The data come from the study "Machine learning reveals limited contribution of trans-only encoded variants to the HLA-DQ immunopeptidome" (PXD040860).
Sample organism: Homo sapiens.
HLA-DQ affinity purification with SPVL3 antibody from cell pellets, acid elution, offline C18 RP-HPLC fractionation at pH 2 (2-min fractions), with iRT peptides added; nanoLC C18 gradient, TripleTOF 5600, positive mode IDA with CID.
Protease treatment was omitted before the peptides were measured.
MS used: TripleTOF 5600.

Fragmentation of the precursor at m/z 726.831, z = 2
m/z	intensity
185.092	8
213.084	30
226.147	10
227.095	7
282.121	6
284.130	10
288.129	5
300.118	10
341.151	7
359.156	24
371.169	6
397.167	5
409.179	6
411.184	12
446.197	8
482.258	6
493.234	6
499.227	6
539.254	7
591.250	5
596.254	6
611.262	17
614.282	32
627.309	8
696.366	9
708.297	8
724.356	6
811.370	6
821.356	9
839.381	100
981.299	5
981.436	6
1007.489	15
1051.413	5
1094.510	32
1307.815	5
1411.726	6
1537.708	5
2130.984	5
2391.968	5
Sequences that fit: {"DPPSEAELPASPDAG": "fairly high"}
Molecular formula: C61H93N15O26
Theoretical neutral mass: 1451.6416 Da
Share of listed intensity explained: 74%
Taxon: Homo sapiens
Residues whose order the peaks leave open: D1-P2, P3-S4, E5-L8, P9-A10, P12-G15
Matched peaks: 185.092 (a2) | 213.084 (b2) | 284.130 (internal PDA) | 300.118 (internal SPD) | 341.151 (y4-H2O) | 359.156 (y4) | 397.167 (b4) | 411.184 (internal PPSE) | 446.197 (y5) | 499.227 (y6-H2O) | 539.254 (internal PASPDA) | 596.254 (y7-H2O) | 611.262 (internal PPSEAE) | 614.282 (y7) | 627.309 (internal PSEAEL) | 708.297 (b7-H2O) | 821.356 (b8-H2O) | 839.381 (b8) | 1007.489 (b10) | 1094.510 (b11)